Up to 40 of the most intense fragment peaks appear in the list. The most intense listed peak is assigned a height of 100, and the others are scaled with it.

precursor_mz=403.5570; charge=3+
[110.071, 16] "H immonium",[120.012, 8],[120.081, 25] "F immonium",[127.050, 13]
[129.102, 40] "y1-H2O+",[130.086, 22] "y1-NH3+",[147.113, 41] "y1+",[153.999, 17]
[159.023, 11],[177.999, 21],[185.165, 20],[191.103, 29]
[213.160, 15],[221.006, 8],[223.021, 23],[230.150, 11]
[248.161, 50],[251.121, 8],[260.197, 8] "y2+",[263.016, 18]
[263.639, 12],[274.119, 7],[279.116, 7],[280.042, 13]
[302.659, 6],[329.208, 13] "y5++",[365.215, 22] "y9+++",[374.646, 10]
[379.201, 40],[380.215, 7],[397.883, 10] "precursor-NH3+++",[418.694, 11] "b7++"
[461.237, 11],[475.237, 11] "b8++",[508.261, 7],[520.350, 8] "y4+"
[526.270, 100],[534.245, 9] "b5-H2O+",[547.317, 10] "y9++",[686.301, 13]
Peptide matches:
  N[Deamidated]GNKHHFILK [98%]
PTMs: deamidation on N1
Chemical formula: C55H85N17O14
Theoretical neutral mass: 1207.6462 Da
Share of listed intensity explained: 34%
Bond coverage: 6 of 9
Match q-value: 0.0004
Measured neutral mass: 1207.649 Da

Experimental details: Species listed for the study: Nitratidesulfovibrio vulgaris str. Hildenborough and Methanococcus maripaludis S2. Experimental condition: treatment: monoculture; material: whole cells; medium: CCMA medium, anaerobic, 37 °C; time: stationary phase. The sample was digested using trypsin. Spectra from Orbitrap Exploris 480, fragmentation method HCD.